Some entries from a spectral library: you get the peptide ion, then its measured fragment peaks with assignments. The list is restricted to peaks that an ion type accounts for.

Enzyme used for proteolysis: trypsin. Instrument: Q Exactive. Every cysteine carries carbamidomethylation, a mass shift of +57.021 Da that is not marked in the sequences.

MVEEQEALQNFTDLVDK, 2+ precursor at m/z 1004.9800
m_z = 203.121, i = 999, id = a2
m_z = 231.116, i = 436, id = b2
m_z = 262.139, i = 383, id = y2
m_z = 241.081, i = 284, id = int EE-H2O
m_z = 369.138, i = 266, id = int EEQ-H2O
m_z = 258.107, i = 259, id = int EQ
m_z = 244.128, i = 258, id = y2-H2O
m_z = 104.053, i = 240, id = imm(M)
m_z = 240.097, i = 193, id = int EQ-H2O
m_z = 120.081, i = 191, id = imm(F)
m_z = 229.118, i = 162, id = int VE
m_z = 101.071, i = 150, id = imm(Q)
m_z = 387.149, i = 133, id = int EEQ
m_z = 951.467, i = 132, id = y8
m_z = 259.091, i = 115, id = int EE
m_z = 361.206, i = 110, id = y3
m_z = 129.101, i = 108, id = y1-H2O
m_z = 360.154, i = 107, id = b3
m_z = 1079.535, i = 106, id = y9
m_z = 589.314, i = 103, id = y5
m_z = 329.146, i = 102, id = int QEA
m_z = 147.112, i = 100, id = y1
m_z = 690.360, i = 95, id = y6
m_z = 201.122, i = 91, id = int VE-CO
m_z = 837.434, i = 91, id = y7
m_z = 1263.651, i = 86, id = y11
m_z = 130.087, i = 71, id = y1-NH3
m_z = 1246.622, i = 70, id = y11-NH3
m_z = 474.291, i = 70, id = y4
m_z = 102.055, i = 56, id = imm(E)
m_z = 390.175, i = 53, id = int QNF
Match confidence: almost certain, 99%

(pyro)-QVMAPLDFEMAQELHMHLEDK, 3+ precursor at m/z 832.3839
m_z = 342.149, i = 999, id = b3
m_z = 2082.965, i = 819, id = y17
m_z = 326.171, i = 548, id = int PLD
m_z = 1481.687, i = 515, id = y12
m_z = 1350.637, i = 506, id = y11
m_z = 183.150, i = 504, id = int PL-CO
m_z = 1872.818, i = 452, id = y15
m_z = 909.426, i = 377, id = y7
m_z = 641.328, i = 292, id = y5
m_z = 772.368, i = 249, id = y6
m_z = 1151.552, i = 236, id = y9
m_z = 602.282, i = 194, id = int PLDFE
m_z = 1279.605, i = 186, id = y10
m_z = 1022.509, i = 181, id = y8
m_z = 504.267, i = 172, id = y4
m_z = 211.144, i = 168, id = int PL
m_z = 1262.583, i = 148, id = y10-NH3
m_z = 392.146, i = 147, id = int DFE
m_z = 262.140, i = 135, id = y2
m_z = 413.187, i = 122, id = b4
m_z = 235.108, i = 119, id = int DF-CO
m_z = 473.240, i = 107, id = int PLDF
m_z = 263.103, i = 97, id = int DF
m_z = 1610.725, i = 93, id = y13
m_z = 373.173, i = 93, id = y3-H2O
m_z = 183.113, i = 84, id = a2
m_z = 391.183, i = 82, id = y3
m_z = 397.209, i = 56, id = int APLD
m_z = 879.405, i = 56, id = y14^2
m_z = 936.919, i = 52, id = y15^2
m_z = 1261.602, i = 48, id = y10-H2O
m_z = 314.155, i = 46, id = a3
m_z = 243.134, i = 42, id = int EL
m_z = 805.873, i = 41, id = y13^2
m_z = 796.869, i = 40, id = y13-H2O^2
m_z = 1757.792, i = 36, id = y14
m_z = 523.186, i = 35, id = int DFEM
Match confidence: almost certain, 99%